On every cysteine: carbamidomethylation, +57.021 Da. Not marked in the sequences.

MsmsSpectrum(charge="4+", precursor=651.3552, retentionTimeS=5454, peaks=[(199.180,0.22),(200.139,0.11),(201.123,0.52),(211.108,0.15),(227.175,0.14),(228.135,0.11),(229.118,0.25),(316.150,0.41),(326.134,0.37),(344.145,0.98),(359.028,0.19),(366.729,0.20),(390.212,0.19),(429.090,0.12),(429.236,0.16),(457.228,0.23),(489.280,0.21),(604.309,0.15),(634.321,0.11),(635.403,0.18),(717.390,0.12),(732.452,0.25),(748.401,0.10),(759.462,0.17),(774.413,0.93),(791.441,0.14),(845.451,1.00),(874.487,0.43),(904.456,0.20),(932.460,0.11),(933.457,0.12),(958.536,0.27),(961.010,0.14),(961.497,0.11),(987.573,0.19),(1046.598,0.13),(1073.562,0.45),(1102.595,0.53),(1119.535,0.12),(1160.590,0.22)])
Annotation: 732.452 y6; 199.180 a2; 366.729 y6++; 904.456 y15++; 635.403 y5; 961.010 y16++; 227.175 b2; 1046.598 y9
First choice: LLQEVVLGMCYLHSLNPPLLHR
How sure: fairly confident, 90%
Theoretical neutral mass: 2601.3924 Da
Precursor error: -0.3 ppm
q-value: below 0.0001
Protein: Receptor-interacting serine/threonine-protein kinase 3 (Ripk3, Q9QZL0)

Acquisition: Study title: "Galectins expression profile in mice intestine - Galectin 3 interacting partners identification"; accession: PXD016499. Origin (species): Mus musculus. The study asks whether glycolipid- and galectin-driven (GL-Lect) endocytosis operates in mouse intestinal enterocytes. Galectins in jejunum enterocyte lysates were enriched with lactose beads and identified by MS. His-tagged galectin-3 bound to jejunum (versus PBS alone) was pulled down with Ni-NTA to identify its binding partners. Sample conditions: strain: C57BL/6; material: jejunum enterocytes. Digested with trypsin. Fragment ions were generated by HCD.